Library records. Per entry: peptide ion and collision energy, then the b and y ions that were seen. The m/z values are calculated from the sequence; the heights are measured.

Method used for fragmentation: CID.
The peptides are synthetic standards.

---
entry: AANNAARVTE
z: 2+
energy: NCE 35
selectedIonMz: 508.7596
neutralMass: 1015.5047
mz_values: [148.060, 249.108, 257.124, 335.175, 348.177, 371.167, 380.701, 384.709, 435.233, 437.723, 442.204, 473.241, 504.278, 575.315, 646.352, 669.343, 760.395, 768.411, 869.459, 874.438]
intensity_values: [5, 38, 3, 2, 9, 11, 2, 11, 100, 23, 36, 5, 6, 70, 22, 23, 11, 68, 46, 7]
ion: ["y1+", "y2+", "b3+", "b7++", "y3+", "b4+", "y7++", "b8++", "b9++", "y8++", "b5+", "y9++", "y4+", "y5+", "y6+", "b7+", "y7+", "b8+", "b9+", "y8+"]

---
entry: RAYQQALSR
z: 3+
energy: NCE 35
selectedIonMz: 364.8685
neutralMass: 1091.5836
mz_values: [175.119, 188.121, 223.640, 228.146, 260.137, 262.151, 287.669, 324.167, 351.698, 359.685, 375.235, 391.209, 416.227, 433.230, 446.272, 459.743, 468.749, 519.267, 574.331, 647.326, 718.363]
intensity_values: [5, 4, 5, 4, 18, 21, 7, 66, 63, 31, 100, 11, 18, 3, 57, 3, 2, 16, 14, 18, 5]
ion: ["y1+", "y3++", "y4++", "b2+", "b4++", "y2+", "y5++", "b5++", "y6++", "b6++", "y3+", "b3+", "b7++", "y7++", "y4+", "b8++", "y8++", "b4+", "y5+", "b5+", "b6+"]

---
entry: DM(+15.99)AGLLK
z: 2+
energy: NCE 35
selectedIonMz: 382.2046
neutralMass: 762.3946
mz_values: [147.113, 260.197, 263.070, 324.691, 334.107, 373.281, 430.302, 501.340, 504.212, 617.296, 648.375]
intensity_values: [15, 14, 15, 8, 6, 100, 21, 69, 5, 9, 13]
ion: ["y1+", "y2+", "b2+", "y6++", "b3+", "y3+", "y4+", "y5+", "b5+", "b6+", "y6+"]

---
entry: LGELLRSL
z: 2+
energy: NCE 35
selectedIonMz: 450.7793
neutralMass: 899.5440
mz_values: [132.102, 171.113, 219.134, 300.155, 365.727, 375.235, 385.232, 394.237, 413.239, 488.319, 526.324, 601.403, 682.425, 730.446, 769.457]
intensity_values: [15, 13, 13, 13, 13, 28, 77, 2, 17, 34, 15, 28, 17, 21, 100]
ion: ["y1+", "b2+", "y2+", "b3+", "y6++", "y3+", "b7++", "y7++", "b4+", "y4+", "b5+", "y5+", "b6+", "y6+", "b7+"]

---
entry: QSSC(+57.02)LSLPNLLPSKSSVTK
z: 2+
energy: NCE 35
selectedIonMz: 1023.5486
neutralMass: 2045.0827
mz_values: [434.261, 521.293, 635.872, 649.388, 692.414, 735.930, 736.420, 776.361, 792.472, 833.473, 872.487, 916.003, 946.557, 950.496, 959.519, 987.456, 1059.641, 1100.541, 1173.684, 1213.625, 1270.737, 1383.821, 1470.853]
intensity_values: [2, 6, 2, 2, 2, 2, 4, 4, 2, 86, 6, 8, 18, 8, 8, 4, 4, 2, 2, 8, 100, 10, 10]
ion: ["y4+", "y5+", "y12++", "y6+", "y13++", "y14++", "y7+", "b7+", "y15++", "y8+", "y16++", "y17++", "y9+", "b18++", "y18++", "b9+", "y10+", "b10+", "y11+", "b11+", "y12+", "y13+", "y14+"]

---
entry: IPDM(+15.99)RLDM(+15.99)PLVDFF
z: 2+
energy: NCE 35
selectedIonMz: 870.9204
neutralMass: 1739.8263
mz_values: [313.155, 326.171, 428.182, 429.213, 473.206, 527.250, 551.257, 607.799, 629.308, 634.821, 640.334, 657.333, 708.339, 714.847, 737.387, 742.392, 765.852, 788.381, 814.378, 857.419, 884.422, 999.449, 1004.454, 1101.507, 1112.533, 1214.591, 1268.634, 1313.659, 1415.670, 1428.686, 1530.697]
intensity_values: [4, 2, 2, 2, 2, 3, 16, 14, 2, 3, 1, 44, 5, 100, 33, 10, 5, 52, 26, 20, 5, 3, 43, 6, 3, 14, 1, 19, 4, 7, 1]
ion: ["y2+", "b3+", "y3+", "b7++", "b4+", "y4+", "b9++", "b10++", "b5+", "y10++", "y5+", "b11++", "y11++", "b12++", "y6+", "b6+", "y12++", "b13++", "y13++", "b7+", "y7+", "y8+", "b8+", "b9+", "y9+", "b10+", "y10+", "b11+", "y11+", "b12+", "y12+"]

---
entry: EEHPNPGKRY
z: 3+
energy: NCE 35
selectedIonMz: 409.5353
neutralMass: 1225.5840
mz_values: [259.092, 310.679, 338.182, 352.654, 367.701, 396.151, 416.227, 466.277, 484.757, 493.204, 523.299, 620.352]
intensity_values: [5, 13, 1, 2, 5, 7, 100, 2, 37, 4, 9, 11]
ion: ["b2+", "y5++", "y2+", "b6++", "y6++", "b3+", "y7++", "y3+", "y8++", "b4+", "y4+", "y5+"]

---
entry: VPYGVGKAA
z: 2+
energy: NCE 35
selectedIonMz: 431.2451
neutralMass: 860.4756
mz_values: [161.092, 197.128, 333.184, 346.208, 351.203, 360.192, 381.711, 386.721, 417.213, 445.277, 502.298, 516.282, 665.362, 701.398, 762.414, 772.435]
intensity_values: [3, 8, 15, 9, 1, 5, 100, 11, 3, 4, 15, 5, 24, 7, 7, 1]
ion: ["y2+", "b2+", "y7++", "y4+", "b7++", "b3+", "y8++", "b8++", "b4+", "y5+", "y6+", "b5+", "y7+", "b7+", "y8+", "b8+"]

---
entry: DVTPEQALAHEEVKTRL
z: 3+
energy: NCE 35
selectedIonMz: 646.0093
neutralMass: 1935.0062
mz_values: [215.103, 316.150, 506.283, 531.764, 596.286, 616.414, 633.862, 697.891, 762.412, 810.939, 861.463]
intensity_values: [3, 5, 2, 1, 2, 1, 7, 5, 4, 100, 46]
ion: ["b2+", "b3+", "y8++", "b10++", "b11++", "y5+", "y11++", "y12++", "y13++", "y14++", "y15++"]

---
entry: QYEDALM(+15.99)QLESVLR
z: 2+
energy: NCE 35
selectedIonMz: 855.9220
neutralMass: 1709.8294
mz_values: [288.203, 292.129, 387.271, 421.172, 474.303, 603.346, 607.236, 645.840, 710.361, 716.430, 720.320, 791.893, 844.489, 991.524, 995.414, 1104.608, 1108.498, 1175.645, 1237.541, 1290.672, 1324.573, 1419.715, 1423.641, 1536.725]
intensity_values: [23, 4, 12, 8, 85, 73, 8, 8, 8, 46, 12, 8, 54, 100, 8, 50, 19, 23, 19, 31, 8, 23, 8, 12]
ion: ["y2+", "b2+", "y3+", "b3+", "y4+", "y5+", "b5+", "y11++", "y12++", "y6+", "b6+", "y13++", "y7+", "y8+", "b8+", "y9+", "b9+", "y10+", "b10+", "y11+", "b11+", "y12+", "b12+", "b13+"]

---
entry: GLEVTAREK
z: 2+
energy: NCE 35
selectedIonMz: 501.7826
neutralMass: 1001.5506
mz_values: [147.113, 171.113, 276.155, 300.155, 302.674, 352.208, 399.224, 416.730, 428.730, 432.257, 473.272, 604.341, 703.410, 727.410, 832.452, 856.452]
intensity_values: [4, 28, 4, 34, 1, 13, 10, 61, 3, 10, 12, 100, 56, 11, 25, 21]
ion: ["y1+", "b2+", "y2+", "b3+", "y5++", "y6++", "b4+", "y7++", "b8++", "y3+", "y8++", "y5+", "y6+", "b7+", "y7+", "b8+"]

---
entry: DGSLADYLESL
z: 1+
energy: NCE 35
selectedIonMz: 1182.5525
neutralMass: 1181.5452
mz_values: [444.209, 559.236, 624.324, 722.299, 739.351, 810.388, 835.383, 923.472, 964.426, 1010.504, 1051.458]
intensity_values: [2, 3, 7, 26, 7, 6, 51, 4, 100, 2, 75]
ion: ["b5+", "b6+", "y5+", "b7+", "y6+", "y7+", "b8+", "y8+", "b9+", "y9+", "b10+"]

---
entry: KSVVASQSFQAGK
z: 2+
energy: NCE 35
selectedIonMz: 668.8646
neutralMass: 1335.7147
mz_values: [204.134, 216.134, 275.171, 286.674, 315.203, 350.703, 403.230, 414.271, 467.753, 485.308, 531.783, 550.298, 561.301, 567.301, 572.340, 595.812, 604.817, 637.330, 700.399, 765.389, 787.431, 852.421, 923.458, 934.499, 1022.527, 1062.558, 1121.595, 1133.595, 1190.616, 1208.627]
intensity_values: [5, 4, 13, 3, 6, 4, 5, 14, 7, 18, 4, 11, 1, 3, 7, 4, 4, 38, 6, 15, 6, 81, 100, 11, 52, 17, 25, 18, 15, 60]
ion: ["y2+", "b2+", "y3+", "b6++", "b3+", "b7++", "y4+", "b4+", "b9++", "b5+", "b10++", "y5+", "y11++", "b11++", "b6+", "b12++", "y12++", "y6+", "b7+", "y7+", "b8+", "y8+", "y9+", "b9+", "y10+", "b10+", "y11+", "b11+", "b12+", "y12+"]

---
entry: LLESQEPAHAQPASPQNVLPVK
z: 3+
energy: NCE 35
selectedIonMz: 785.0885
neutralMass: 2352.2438
mz_values: [227.175, 343.234, 356.218, 443.250, 447.774, 456.318, 491.290, 526.809, 538.772, 555.386, 571.309, 575.335, 602.801, 639.364, 651.328, 669.429, 686.846, 700.351, 730.362, 743.412, 827.457, 868.441, 891.979, 894.541, 949.474, 956.008, 981.573, 999.524, 1005.500, 1052.610, 1064.045, 1076.537, 1104.076, 1120.587, 1149.663, 1204.596, 1459.718]
intensity_values: [3, 9, 5, 3, 8, 6, 4, 1, 2, 1, 7, 39, 12, 1, 3, 2, 11, 9, 13, 4, 57, 1, 41, 22, 6, 17, 16, 72, 6, 3, 100, 2, 3, 2, 30, 18, 2]
ion: ["b2+", "y3+", "b3+", "b4+", "y8++", "y4+", "y9++", "y10++", "b10++", "y5+", "b5+", "y11++", "b11++", "y12++", "b12++", "y6+", "b13++", "b6+", "b14++", "y14++", "y16++", "b8+", "y17++", "y8+", "b18++", "y18++", "y9+", "y19++", "b9+", "y10+", "y20++", "b10+", "b21++", "y21++", "y11+", "b11+", "b14+"]